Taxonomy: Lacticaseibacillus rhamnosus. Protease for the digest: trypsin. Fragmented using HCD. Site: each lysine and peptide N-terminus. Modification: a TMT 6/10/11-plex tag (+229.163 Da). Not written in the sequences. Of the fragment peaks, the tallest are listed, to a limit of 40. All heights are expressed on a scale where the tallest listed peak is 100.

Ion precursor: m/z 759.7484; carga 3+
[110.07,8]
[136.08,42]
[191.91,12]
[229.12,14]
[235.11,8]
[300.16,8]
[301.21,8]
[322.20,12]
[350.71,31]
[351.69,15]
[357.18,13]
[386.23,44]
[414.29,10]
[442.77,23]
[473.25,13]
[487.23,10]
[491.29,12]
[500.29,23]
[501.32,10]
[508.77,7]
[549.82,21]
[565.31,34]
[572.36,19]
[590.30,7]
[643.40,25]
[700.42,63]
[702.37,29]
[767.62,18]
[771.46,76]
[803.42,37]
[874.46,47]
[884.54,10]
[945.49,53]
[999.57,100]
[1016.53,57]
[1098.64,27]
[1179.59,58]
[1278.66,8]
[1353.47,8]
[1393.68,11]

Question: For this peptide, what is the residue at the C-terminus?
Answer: R = arginine.

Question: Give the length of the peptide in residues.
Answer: 21 residues.

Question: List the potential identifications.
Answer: ALSAAGALDVYAAATHGVFSR
Chance of being right: 99%

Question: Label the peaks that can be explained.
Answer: 565.31 = y5; 702.37 = y6; 351.69 = y6++; 803.42 = y7; 874.46 = y8; 945.49 = y9; 473.25 = y9++; 1016.53 = y10; 508.77 = y10++; 1179.59 = y11; 590.30 = y11++; 1278.66 = y12; 1393.68 = y13; 301.21 = b1; 414.29 = b2; 501.32 = b3; 572.36 = b4; 643.40 = b5; 700.42 = b6; 771.46 = b7; 884.54 = b8; 999.57 = b9; 1098.64 = b10; 229.12 = LD internal; 235.11 = YA internal; 300.16 = ALD internal; 357.18 = GALD internal; 110.07 = imm H; 136.08 = imm Y